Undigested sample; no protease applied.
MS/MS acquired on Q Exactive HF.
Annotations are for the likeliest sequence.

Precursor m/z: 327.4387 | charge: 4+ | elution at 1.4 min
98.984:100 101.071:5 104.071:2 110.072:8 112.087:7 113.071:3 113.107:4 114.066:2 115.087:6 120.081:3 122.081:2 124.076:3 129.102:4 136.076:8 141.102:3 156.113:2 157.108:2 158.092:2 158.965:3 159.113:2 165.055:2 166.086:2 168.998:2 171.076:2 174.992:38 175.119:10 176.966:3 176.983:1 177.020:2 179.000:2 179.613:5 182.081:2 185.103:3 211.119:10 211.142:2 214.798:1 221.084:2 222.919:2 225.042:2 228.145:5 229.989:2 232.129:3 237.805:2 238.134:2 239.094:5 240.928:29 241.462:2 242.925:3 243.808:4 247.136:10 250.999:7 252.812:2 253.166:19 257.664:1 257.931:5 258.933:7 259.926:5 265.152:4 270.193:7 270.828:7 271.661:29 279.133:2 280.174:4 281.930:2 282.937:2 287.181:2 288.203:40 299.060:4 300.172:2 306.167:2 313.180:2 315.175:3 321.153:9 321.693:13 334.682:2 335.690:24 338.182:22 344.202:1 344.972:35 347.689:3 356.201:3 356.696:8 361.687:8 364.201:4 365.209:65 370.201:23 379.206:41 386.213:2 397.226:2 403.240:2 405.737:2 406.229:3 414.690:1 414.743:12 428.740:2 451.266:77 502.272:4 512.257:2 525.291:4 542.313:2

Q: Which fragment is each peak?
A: 182.081 y1; 338.182 y2; 451.266 y3; 228.145 b2; 315.175 b3; 158.092 b3^2+; 386.213 b4; 542.313 b5; 271.661 b5^2+; 335.690 b6^2+; 379.206 b7^2+; 428.740 b8^2+; 321.153 y2-NH3; 211.119 b2-NH3; 525.291 b5-NH3; 370.201 b7-H2O^2+; 287.181 a3; 356.201 int ARQ; 101.071 imm(Q); 112.087 imm(R-NH3); 136.076 imm(Y)

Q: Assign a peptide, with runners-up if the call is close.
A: ARSARQSVLRY
Certainty: 0.99

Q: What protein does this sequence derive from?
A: Formin-like protein 3 (FMNL3, Q8IVF7), residues 193 to 203.